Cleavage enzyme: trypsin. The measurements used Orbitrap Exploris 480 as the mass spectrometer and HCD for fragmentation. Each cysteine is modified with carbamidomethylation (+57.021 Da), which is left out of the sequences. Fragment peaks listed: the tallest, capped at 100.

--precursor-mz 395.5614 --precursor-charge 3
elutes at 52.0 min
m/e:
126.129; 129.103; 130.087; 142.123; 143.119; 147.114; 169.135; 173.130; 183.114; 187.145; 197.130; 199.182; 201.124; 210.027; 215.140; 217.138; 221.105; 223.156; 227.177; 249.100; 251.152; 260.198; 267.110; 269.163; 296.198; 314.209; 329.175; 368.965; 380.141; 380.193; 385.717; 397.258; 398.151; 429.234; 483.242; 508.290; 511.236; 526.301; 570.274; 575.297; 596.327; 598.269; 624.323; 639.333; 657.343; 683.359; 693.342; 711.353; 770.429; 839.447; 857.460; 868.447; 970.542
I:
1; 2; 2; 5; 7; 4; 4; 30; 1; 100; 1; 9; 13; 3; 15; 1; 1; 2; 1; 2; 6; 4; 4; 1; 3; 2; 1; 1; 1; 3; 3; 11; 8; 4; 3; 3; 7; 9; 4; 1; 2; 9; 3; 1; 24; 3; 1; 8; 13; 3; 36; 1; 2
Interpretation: TLISLMEHLK
Probability: 0.99
Alternatives: none found
Theoretical neutral mass: 1183.6635 Da
Intensity explained: 85%
Cleavages seen: 8 of 9
Specificity: one end was not made by the enzyme
Stretches of unproven order: T1-L2
Fragment assignments: 147.114 y(1)+ | 260.198 y(2)+ | 397.258 y(3)+ | 526.301 y(4)+ | 657.343 y(5)+ | 329.175 y(5)++ | 770.429 y(6)+ | 385.717 y(6)++ | 857.460 y(7)+ | 429.234 y(7)++ | 970.542 y(8)+ | 215.140 b(2)+ | 129.103 y(1)-H2O+ | 130.087 y(1)-NH3+ | 508.290 y(4)-H2O+ | 639.333 y(5)-H2O+ | 839.447 y(7)-H2O+ | 197.130 b(2)-H2O+ | 187.145 a(2)+ | 173.130 internal IS-CO | 183.114 internal IS-H2O | 199.182 internal LI-CO | 201.124 internal IS | 223.156 internal HL-CO | 227.177 internal LI | 249.100 internal EH-H2O | 251.152 internal HL | 267.110 internal EH | 296.198 internal LIS-H2O | 314.209 internal LIS | 380.141 internal MEH-H2O | 380.193 internal EHL | 398.151 internal MEH | 511.236 internal LMEH